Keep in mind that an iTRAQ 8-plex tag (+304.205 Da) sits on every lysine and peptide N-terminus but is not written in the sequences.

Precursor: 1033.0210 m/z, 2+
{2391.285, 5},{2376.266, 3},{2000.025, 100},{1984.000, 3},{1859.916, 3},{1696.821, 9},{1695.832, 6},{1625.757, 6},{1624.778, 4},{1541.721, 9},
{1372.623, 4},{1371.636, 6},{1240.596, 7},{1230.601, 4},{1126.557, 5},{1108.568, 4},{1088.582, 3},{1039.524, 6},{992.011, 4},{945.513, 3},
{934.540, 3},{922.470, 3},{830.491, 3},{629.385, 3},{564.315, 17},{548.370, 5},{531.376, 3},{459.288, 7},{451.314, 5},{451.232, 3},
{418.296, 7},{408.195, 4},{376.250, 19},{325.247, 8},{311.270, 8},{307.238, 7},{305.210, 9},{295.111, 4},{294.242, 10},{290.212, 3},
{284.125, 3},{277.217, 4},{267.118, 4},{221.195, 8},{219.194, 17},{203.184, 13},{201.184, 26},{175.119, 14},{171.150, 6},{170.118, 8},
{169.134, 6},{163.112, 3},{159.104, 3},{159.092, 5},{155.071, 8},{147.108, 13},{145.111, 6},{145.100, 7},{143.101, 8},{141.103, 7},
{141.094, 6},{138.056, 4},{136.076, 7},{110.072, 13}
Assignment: AMSIMNSFVTDIFER (strong, 90%)
Mods: only the fixed ones
Explained intensity: 13%
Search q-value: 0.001
Species: Homo sapiens
Neutral mass: 2064.027 Da
Residues the ladder does not order: M2-S7, F8-D11, F13-E14
Assignments:
175.119 y1
376.250 b1
451.232 y3
564.315 y4
1039.524 b7
1541.721 y13-17

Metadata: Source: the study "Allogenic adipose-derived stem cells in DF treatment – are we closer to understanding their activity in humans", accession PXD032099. The sample comes from Homo sapiens. Sample details: material: wound scraping; clinical group: neuropathic diabetic foot ulcer. Cleavage enzyme: trypsin. Instrument: Q Exactive. Peaks come from MaxQuant's processed lists, in which most multiply charged fragments are given as 1+.